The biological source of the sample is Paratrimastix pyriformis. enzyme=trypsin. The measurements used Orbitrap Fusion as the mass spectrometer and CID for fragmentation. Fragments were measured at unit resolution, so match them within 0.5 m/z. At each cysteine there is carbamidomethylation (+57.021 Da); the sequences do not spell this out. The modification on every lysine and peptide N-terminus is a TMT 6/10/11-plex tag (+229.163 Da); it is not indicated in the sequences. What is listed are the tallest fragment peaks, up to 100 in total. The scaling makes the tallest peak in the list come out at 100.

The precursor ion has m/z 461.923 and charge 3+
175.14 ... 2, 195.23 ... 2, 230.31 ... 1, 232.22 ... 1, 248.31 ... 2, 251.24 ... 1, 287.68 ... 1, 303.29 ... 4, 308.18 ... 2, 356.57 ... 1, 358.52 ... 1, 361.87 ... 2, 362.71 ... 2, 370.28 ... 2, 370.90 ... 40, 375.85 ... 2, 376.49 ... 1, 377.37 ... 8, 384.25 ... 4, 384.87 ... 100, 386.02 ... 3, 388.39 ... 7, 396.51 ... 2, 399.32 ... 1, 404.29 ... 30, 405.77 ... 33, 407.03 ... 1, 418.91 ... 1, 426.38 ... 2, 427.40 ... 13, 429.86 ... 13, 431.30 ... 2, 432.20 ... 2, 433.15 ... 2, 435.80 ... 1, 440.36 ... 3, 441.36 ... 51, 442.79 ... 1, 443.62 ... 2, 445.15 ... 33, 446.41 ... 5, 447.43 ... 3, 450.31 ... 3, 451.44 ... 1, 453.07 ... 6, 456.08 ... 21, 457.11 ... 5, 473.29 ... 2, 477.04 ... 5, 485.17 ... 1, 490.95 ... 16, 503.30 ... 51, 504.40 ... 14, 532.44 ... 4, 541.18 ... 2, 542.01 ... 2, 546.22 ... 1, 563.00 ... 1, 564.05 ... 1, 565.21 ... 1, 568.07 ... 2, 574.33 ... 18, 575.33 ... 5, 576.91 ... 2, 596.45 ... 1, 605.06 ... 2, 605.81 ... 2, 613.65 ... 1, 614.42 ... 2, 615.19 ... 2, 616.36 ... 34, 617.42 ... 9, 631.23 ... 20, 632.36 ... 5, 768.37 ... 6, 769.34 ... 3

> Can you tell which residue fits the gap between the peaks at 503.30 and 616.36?
The spacing comes out at 113.06. That corresponds to leucine or isoleucine (L/I), residue mass 113.08.

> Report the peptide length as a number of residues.
Its length is 11 residues.

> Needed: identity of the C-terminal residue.
Arginine, symbol R.

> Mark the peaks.
175.14 y1+; 404.29 y4+; 503.30 y5+; 616.36 y6+; 377.37 y7++; 405.77 y8++; 445.15 b2+; 574.33 b3+; 631.23 b4+; 768.37 b5+; 384.87 b5++; 441.36 b6++; 490.95 b7++; 456.08 precursor-H2O+++; 504.40 y5+ isotope; 575.33 b3+ isotope; 617.42 y6+ isotope; 632.36 b4+ isotope; 769.34 b5+ isotope

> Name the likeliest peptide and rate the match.
TNEGHLVTAGR [0.99]

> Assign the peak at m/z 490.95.
The annotation at m/z 490.95 is b7++, which stands for the first 7 residues (TNEGHLV), charge 2+.

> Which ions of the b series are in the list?
b2, b3, b4, b5, b6 and b7.